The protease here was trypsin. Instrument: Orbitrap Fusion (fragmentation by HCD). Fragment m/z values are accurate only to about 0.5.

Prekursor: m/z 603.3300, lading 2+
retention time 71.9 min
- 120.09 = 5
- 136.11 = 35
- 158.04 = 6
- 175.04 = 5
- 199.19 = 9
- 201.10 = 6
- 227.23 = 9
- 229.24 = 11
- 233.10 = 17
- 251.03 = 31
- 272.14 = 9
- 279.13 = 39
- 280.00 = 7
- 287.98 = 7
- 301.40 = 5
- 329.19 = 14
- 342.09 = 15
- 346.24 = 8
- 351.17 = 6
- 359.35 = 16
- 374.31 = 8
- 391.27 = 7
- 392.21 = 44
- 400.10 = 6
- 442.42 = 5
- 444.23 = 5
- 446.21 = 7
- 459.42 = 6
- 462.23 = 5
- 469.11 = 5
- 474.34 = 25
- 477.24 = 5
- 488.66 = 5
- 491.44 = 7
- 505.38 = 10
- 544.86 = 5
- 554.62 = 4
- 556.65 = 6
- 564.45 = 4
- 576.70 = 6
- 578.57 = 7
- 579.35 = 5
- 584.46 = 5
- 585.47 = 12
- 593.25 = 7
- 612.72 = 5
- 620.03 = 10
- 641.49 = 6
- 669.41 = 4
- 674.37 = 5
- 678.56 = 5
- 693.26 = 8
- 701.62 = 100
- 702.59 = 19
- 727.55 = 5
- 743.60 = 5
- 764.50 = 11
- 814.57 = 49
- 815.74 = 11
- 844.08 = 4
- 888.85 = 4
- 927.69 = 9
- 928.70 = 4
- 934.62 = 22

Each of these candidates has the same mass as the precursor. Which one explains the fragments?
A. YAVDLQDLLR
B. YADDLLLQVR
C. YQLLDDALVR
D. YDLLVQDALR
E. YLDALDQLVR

Choice D, YDLLVQDALR. In terms of matched b and y ions, the counts are 2 for A, 2 for B, 1 for C, 12 for D and 5 for E.

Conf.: 99%
Fragment ions: 251.03 = a2 | 279.13 = b2 | 359.35 = y3 | 374.31 = b3-H2O | 392.21 = b3 | 474.34 = y4 | 505.38 = b4 | 584.46 = y5-H2O | 585.47 = y5-NH3 | 701.62 = y6 | 702.59 = y6 M+1 | 814.57 = y7 | 815.74 = y7 M+1 | 927.69 = y8 | 928.70 = y8 M+1